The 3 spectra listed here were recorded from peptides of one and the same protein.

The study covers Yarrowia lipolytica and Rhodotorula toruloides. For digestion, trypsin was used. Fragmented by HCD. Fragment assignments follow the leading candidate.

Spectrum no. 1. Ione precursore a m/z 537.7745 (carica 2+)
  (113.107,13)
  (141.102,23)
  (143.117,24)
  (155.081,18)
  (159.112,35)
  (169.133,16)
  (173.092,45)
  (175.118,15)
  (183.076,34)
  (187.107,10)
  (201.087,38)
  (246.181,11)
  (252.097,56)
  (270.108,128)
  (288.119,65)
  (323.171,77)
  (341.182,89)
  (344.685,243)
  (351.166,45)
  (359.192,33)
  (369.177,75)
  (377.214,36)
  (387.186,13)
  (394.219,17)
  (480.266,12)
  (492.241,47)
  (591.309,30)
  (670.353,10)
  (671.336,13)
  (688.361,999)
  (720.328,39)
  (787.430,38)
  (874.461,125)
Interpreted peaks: y1+ 175.12 | y3+ 377.21 | y4+ 492.24 | y5+ 591.31 | y6+ 688.36 | y6++ 344.69 | y7+ 787.43 | y7++ 394.22 | y8+ 874.46 | b2+ 201.09 | b3+ 288.12 | b4+ 387.19 | y6-H2O+ 670.35 | y6-NH3+ 671.34 | b2-H2O+ 183.08 | b3-H2O+ 270.11 | b4-H2O+ 369.18 | a2+ 173.09 | a4+ 359.19 | int SV-CO 159.11 | int SV 187.11
Candidate peptides: {"EASVPVDTTR": "firm, 99%"}

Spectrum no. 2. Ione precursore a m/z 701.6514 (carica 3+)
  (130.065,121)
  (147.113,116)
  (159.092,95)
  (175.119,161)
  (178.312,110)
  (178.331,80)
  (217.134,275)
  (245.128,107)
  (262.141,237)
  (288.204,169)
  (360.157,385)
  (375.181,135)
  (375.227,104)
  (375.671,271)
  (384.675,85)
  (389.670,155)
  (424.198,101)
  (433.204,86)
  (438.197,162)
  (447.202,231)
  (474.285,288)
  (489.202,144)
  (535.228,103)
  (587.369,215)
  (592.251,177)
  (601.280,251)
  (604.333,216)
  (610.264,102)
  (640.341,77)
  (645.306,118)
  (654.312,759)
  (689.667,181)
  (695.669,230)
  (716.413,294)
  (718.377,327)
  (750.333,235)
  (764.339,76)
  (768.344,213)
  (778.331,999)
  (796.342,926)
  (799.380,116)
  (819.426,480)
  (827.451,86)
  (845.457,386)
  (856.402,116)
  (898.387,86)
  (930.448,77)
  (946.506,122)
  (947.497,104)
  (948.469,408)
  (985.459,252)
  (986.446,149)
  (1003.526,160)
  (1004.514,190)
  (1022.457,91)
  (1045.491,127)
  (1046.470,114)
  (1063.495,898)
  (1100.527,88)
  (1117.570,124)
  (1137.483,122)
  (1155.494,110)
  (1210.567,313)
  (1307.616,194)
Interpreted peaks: y1+ 147.11 | y2+ 262.14 | y3+ 375.23 | y5+ 604.33 | y6+ 718.38 | y7+ 819.43 | y8+ 948.47 | y9+ 1063.50 | y10+ 1210.57 | y11+ 1307.62 | y11++ 654.31 | b6+ 610.26 | b7+ 796.34 | b8++ 447.20 | b10+ 1155.49 | y9-H2O+ 1045.49 | y9-NH3+ 1046.47 | y11-H2O++ 645.31 | b5-H2O+ 535.23 | b6-H2O+ 592.25 | b7-H2O+ 778.33 | b7-H2O++ 389.67 | b8-H2O++ 438.20 | b9-H2O+ 1022.46 | b10-H2O+ 1137.48 | a7+ 768.34 | int PF-CO 217.13 | int PF 245.13 | int PFD 360.16 | int SAQH 424.20 | int PFDE 489.20 | imm W 159.09
Candidate peptides: {"ESAQHGWPFDETNTQIDK": "firm, 99%"}

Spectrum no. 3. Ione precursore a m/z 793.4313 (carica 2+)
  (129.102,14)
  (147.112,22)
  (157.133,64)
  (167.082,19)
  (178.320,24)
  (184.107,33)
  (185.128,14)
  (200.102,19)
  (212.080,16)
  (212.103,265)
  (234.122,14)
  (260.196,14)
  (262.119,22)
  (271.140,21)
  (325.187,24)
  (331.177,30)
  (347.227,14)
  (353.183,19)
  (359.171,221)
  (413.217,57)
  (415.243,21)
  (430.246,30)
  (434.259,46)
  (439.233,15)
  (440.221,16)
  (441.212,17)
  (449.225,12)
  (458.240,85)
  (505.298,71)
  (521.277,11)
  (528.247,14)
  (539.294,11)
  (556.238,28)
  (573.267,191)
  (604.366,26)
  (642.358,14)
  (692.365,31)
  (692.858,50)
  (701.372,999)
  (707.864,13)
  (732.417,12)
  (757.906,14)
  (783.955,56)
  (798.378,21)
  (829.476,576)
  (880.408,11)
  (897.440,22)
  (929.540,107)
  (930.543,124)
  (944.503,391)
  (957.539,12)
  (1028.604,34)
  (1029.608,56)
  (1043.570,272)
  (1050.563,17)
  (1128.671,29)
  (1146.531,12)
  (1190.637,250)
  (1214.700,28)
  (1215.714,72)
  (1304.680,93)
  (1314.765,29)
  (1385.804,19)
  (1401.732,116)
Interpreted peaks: y1+ 147.11 | y2+ 260.20 | y3+ 347.23 | y4+ 434.26 | y5+ 505.30 | y6+ 604.37 | y7+ 732.42 | y8+ 829.48 | y8++ 415.24 | y9+ 944.50 | y10+ 1043.57 | y11+ 1190.64 | y12+ 1304.68 | y13+ 1401.73 | y13++ 701.37 | y14++ 757.91 | b2+ 185.13 | b6+ 642.36 | y1-H2O+ 129.10 | y13-H2O++ 692.37 | y13-NH3++ 692.86 | a2+ 157.13 | int PN-CO 184.11 | int PN 212.10 | int NF-CO 234.12 | int NF 262.12 | int IPN 325.19 | int PNF 359.17 | int PNFV 458.24 | int PNFVD 573.27
Candidate peptides: {"AIPNFVDPQVASSLK": "firm, 99%"}

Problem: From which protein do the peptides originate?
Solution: RNB domain-containing protein (FGENESH: predicted gene_3.87, A0A0K3CB78, Rhodotorula toruloides).

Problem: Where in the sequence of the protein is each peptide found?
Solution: AIPNFVDPQVASSLK (263-277), EASVPVDTTR (450-459), ESAQHGWPFDETNTQIDK (515-532).

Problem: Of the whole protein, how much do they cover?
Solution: That is 43 of 1128 residues, so 4%.